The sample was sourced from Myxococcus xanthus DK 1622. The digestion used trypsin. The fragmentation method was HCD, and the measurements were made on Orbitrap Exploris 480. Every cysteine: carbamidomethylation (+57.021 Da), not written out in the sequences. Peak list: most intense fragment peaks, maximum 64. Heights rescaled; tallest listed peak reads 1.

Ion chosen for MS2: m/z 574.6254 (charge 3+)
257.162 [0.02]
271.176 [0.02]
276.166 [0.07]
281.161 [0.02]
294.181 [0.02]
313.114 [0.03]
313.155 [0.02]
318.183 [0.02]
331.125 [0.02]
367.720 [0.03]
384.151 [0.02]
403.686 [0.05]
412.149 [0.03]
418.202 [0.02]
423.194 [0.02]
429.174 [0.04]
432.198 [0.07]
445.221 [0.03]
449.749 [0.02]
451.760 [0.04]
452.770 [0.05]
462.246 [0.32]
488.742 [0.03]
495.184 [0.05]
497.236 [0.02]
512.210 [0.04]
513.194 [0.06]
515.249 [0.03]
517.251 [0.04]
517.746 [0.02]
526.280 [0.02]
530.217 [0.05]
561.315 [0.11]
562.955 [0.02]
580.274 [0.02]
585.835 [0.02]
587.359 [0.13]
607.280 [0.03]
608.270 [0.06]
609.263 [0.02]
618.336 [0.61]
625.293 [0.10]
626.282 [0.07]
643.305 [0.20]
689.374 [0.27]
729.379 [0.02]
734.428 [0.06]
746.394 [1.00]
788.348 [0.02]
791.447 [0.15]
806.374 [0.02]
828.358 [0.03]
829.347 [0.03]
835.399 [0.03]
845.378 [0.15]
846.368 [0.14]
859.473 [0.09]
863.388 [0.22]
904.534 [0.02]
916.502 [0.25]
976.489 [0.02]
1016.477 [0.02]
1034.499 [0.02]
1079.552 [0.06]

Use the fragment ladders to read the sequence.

The 3+ precursor at m/z 574.6254 corresponds to a neutral mass of 1720.854 Da.

y ions, from the C-terminus, starting at water plus a proton (19.018):
y2 276.166: +257.148 = tentatively E + K, or R + T, order unknown
y3 462.246: +186.080 = W
y4 561.315: +99.069 = V
y5 618.336: +57.021 = G
y6 689.374: +71.038 = A
y7 746.394: +57.020 = G
y8 859.473: +113.079 = L/I
y9 916.502: +57.029 = G
Last y -> MH+ (whole peptide): 805.36 = an unresolved gap

We read the b series from the N-terminus, starting from a proton (1.007):
b? 429.174: +428.167 = an unresolved gap
b? 530.217: +101.043 = T
b? 643.305: +113.088 = L/I
b? 806.374: +163.069 = Y
b? 863.388: +57.014 = G

Sequence with mass gaps: [428.167]TLYGLGAGVW[257.148]. Any L could be I.

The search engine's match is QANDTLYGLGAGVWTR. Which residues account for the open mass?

428.167 = QAND (calculated 428.166)
257.148 = TR (calculated 257.149)
Calculated mass 1720.853 Da; observed 1720.854 Da.

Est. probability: 0.99
Identified fragments: 276.166 y_2; 462.246 y_3; 561.315 y_4; 281.161 y_4^2+; 618.336 y_5; 689.374 y_6; 746.394 y_7; 859.473 y_8; 916.502 y_9; 429.174 b_4; 530.217 b_5; 643.305 b_6; 806.374 b_7; 863.388 b_8; 445.221 y_3-17; 449.749 y_9-18^2+; 412.149 b_4-17; 512.210 b_5-18; 513.194 b_5-17; 625.293 b_6-18; 626.282 b_6-17; 845.378 b_8-18; 846.368 b_8-17; 1016.477 b_10-17; 835.399 a_8; 313.114 NDT-18 internal; 331.125 NDT internal